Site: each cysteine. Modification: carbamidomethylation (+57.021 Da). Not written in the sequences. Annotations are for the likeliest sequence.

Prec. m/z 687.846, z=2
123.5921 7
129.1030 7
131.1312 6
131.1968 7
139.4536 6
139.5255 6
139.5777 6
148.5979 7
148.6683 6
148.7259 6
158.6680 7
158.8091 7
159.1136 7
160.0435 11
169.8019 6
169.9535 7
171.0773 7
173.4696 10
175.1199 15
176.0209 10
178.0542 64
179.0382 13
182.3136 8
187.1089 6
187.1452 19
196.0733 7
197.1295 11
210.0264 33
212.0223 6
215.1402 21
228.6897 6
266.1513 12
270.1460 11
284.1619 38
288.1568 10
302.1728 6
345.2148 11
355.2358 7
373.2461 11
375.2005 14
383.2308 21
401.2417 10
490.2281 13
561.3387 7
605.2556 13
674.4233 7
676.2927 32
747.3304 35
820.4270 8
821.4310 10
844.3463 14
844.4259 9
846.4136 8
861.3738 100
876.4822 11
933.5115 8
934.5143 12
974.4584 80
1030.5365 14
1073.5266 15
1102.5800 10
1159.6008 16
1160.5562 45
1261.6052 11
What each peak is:
SV-28 internal	159.1136
y1	175.1199
SV internal	187.1089
a2	187.1452
b2-18	197.1295
b2	215.1402
TSV-18 internal	270.1460
b3-18	284.1619
TSV internal	288.1568
b3	302.1728
a4	373.2461
y3	375.2005
b4-18	383.2308
b4	401.2417
y4	490.2281
y5	605.2556
y6	676.2927
y7	747.3304
y8-17	844.3463
y8	861.3738
y9	974.4584
y10	1073.5266
y11	1160.5562
y12	1261.6052
Best match: ITSVINAADDAER
Probability: 99%
Other possibilities: -
PTMs: none | Molecular formula: C56H95N17O23 | Calculated monoisotopic mass: 1373.6787 Da | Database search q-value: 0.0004 | Observed mass: 1373.677 Da

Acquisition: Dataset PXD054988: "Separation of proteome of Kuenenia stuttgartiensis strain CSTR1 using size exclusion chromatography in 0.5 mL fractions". Organism: Candidatus Kuenenia stuttgartensis. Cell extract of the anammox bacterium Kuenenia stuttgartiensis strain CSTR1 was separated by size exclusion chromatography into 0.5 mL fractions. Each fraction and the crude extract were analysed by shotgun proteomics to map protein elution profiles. Experimental condition: run type: fraction series; strain: CSTR1; material: cell extract; extract: size exclusion fraction F18 (0.5 mL); fraction: F18. Peptides were produced with trypsin as the protease. Mass spectrometer: Orbitrap Fusion. Fragmentation method: HCD.